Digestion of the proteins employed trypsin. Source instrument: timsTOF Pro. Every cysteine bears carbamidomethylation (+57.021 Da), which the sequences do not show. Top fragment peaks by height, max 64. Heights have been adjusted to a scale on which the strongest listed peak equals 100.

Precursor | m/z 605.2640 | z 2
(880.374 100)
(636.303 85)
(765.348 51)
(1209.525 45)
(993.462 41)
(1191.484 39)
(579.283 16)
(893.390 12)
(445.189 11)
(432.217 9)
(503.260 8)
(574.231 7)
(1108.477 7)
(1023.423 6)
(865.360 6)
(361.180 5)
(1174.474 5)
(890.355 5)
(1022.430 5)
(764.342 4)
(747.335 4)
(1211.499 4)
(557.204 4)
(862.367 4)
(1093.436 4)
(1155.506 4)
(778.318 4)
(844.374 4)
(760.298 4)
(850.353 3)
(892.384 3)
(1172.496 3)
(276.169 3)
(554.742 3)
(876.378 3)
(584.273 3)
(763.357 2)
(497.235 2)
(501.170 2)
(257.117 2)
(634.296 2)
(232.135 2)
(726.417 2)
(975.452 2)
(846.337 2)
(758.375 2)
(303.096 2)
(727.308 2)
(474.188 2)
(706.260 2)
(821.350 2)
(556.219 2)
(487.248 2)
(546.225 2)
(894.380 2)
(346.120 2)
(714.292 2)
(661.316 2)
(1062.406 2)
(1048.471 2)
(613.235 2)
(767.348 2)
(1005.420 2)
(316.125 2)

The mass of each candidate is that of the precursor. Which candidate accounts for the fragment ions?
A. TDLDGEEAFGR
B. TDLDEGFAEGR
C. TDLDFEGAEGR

Final answer: B, TDLDEGFAEGR. Counting the matched b and y ions gives 9 for A, 13 for B and 10 for C.

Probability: 99%
Annotated peaks: y_2 232.135 | y_3 361.180 | y_4 432.217 | b_4 445.189 | y_9²⁺ 497.235 | y_10-NH3²⁺ 546.225 | y_10²⁺ 554.742 | b_5-H2O 556.219 | b_5 574.231 | y_5 579.283 | b_6-H2O 613.235 | y_6 636.303 | y_7-H2O 747.335 | b_7-H2O 760.298 | y_7 765.348 | b_7 778.318 | y_8-H2O 862.367 | y_8 880.374 | y_9-H2O 975.452 | y_9 993.462 | y_10 1108.477 | prec 1209.525